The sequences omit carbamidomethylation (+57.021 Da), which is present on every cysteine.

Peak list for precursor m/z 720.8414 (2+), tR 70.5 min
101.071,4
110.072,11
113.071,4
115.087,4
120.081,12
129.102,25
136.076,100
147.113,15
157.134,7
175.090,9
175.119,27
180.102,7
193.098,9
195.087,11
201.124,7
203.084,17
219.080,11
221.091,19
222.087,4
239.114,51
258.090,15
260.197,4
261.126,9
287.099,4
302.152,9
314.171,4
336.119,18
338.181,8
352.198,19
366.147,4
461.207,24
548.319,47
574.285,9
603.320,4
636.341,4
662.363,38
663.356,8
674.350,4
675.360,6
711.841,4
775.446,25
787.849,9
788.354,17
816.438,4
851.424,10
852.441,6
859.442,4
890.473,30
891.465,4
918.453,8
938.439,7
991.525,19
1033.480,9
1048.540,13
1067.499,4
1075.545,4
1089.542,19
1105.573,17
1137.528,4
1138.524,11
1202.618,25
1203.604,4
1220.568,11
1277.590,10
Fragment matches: [(175.119, "y1 +R"), (338.181, "y2 +Y"), (548.319, "y4 +PL"), (662.363, "y5 +N"), (775.446, "y6 +I"), (890.473, "y7 +D"), (991.525, "y8 +T"), (1048.540, "y9 +G"), (1105.573, "y10 +G"), (221.091, "b2 +YG"), (336.119, "b3 +D"), (203.084, "b2-H2O"), (193.098, "a2"), (711.841, "p-H2O^2+"), (287.099, "int. GDGG"), (136.076, "imm. Y")]
Best hit: YGDGGTDINPLYR [99%]
Mods: none
Molecular formula: C63H93N17O22
Calculated mass: 1439.6681 Da
Mass error: +0.1 ppm
Cleavages seen: 10 of 12
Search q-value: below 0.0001
Protein's organism: Escherichia coli
Stretches of unproven order: Y1-G2, P10-L11

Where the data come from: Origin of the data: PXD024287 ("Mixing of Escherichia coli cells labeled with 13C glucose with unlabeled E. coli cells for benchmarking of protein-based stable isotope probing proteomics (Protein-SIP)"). The origin of the sample is Escherichia coli. Sample conditions: strain: K-12; material: cell pellet; medium: M9 minimal medium with glucose. The protease here was trypsin. Peptides were fragmented with HCD and the spectra were recorded on Q Exactive Plus.